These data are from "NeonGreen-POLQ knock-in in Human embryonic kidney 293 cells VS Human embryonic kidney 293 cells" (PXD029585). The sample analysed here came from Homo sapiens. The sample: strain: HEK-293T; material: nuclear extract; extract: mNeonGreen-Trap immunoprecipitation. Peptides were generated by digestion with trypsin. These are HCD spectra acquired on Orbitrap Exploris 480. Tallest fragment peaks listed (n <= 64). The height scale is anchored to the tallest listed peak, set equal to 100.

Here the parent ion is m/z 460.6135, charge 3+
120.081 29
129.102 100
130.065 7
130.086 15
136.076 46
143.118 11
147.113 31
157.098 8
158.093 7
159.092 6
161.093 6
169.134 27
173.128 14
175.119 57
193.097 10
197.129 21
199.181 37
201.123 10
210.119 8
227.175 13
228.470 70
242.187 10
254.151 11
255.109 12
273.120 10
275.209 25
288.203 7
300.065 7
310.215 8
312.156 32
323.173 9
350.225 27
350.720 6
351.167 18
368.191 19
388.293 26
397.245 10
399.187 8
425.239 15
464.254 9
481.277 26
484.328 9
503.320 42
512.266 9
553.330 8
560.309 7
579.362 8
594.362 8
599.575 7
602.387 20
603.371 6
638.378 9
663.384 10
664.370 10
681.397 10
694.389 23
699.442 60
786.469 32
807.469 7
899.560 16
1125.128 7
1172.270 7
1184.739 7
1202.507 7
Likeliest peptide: NGT[-18.0106]LILSPVDIKK (55%)
Measured neutral mass: 1378.819 Da
Interpreted peaks:
120.081 29 unassigned
129.102 100 y1-H2O
130.065 7 unassigned
130.086 15 y1-NH3
136.076 46 unassigned
143.118 11 unassigned
147.113 31 y1
157.098 8 unassigned
158.093 7 unassigned
159.092 6 unassigned
161.093 6 unassigned
169.134 27 unassigned
173.128 14 unassigned
175.119 57 unassigned
193.097 10 unassigned
197.129 21 unassigned
199.181 37 unassigned
201.123 10 unassigned
210.119 8 unassigned
227.175 13 unassigned
228.470 70 unassigned
242.187 10 unassigned
254.151 11 int. GT[-18.0106]L
255.109 12 b3
273.120 10 unassigned
275.209 25 y2
288.203 7 unassigned
300.065 7 unassigned
310.215 8 int. T[-18.0106]LI
312.156 32 int. PVD
323.173 9 unassigned
350.225 27 y6 2+
350.720 6 unassigned
351.167 18 b4-NH3
368.191 19 b4
388.293 26 y3
397.245 10 int. LSPV
399.187 8 int. SPVD
425.239 15 int. PVDI
464.254 9 b5-NH3
481.277 26 b5
484.328 9 unassigned
503.320 42 y4
512.266 9 unassigned
553.330 8 unassigned
560.309 7 unassigned
579.362 8 unassigned
594.362 8 b6
599.575 7 unassigned
602.387 20 y5
603.371 6 unassigned
638.378 9 unassigned
663.384 10 b7-H2O
664.370 10 b7-NH3
681.397 10 b7
694.389 23 unassigned
699.442 60 y6
786.469 32 y7
807.469 7 unassigned
899.560 16 y8
1125.128 7 unassigned
1172.270 7 unassigned
1184.739 7 unassigned
1202.507 7 unassigned